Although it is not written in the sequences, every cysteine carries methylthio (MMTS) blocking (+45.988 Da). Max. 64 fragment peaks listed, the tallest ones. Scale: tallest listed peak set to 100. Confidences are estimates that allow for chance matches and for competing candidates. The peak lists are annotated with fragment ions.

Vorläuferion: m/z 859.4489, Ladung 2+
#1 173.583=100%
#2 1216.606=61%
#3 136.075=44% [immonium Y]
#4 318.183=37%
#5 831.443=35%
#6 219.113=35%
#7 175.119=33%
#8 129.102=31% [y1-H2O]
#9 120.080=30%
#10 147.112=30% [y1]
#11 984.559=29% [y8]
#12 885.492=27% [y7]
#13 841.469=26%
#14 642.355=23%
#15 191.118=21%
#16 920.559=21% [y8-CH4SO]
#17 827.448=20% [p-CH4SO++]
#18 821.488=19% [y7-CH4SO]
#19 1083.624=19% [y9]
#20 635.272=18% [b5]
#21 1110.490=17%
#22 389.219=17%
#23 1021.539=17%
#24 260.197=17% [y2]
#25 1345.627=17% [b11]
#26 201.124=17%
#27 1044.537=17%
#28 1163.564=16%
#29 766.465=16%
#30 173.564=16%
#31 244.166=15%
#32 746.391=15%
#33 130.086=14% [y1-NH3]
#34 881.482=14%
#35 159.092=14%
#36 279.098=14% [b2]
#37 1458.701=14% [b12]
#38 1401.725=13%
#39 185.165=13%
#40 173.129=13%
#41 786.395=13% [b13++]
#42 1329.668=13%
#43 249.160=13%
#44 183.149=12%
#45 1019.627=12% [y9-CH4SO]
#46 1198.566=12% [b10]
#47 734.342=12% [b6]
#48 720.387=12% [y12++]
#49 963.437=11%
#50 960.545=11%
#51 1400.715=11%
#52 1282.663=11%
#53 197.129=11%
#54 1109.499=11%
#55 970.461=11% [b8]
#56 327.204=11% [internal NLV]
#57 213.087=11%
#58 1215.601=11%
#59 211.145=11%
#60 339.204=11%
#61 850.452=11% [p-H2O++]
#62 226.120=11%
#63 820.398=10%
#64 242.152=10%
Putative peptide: YDENLVVHDIM[+15.9949]LLK, almost certain
Modified residues: oxidation on M11; Formula: C77H124N18O24S; Calculated mass: 1716.8757 Da; Precursor error: +4.4 ppm; Share of listed intensity explained: 34%; Cleavages seen: 9 of 13; Species: Mus musculus; Neutral mass: 1716.883 Da

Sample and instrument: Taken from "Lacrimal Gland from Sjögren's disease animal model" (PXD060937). The analysed material came from Mus musculus. Experimental condition: material: lacrimal gland; strain: NOR/LtJ (NOD-derived); health: Sjögren's disease model (dry eye); time: 38 weeks of age; extract: urea lysate, S-Trap tryptic digest. Protein cleavage by trypsin. Measured on Orbitrap Fusion ETD (HCD).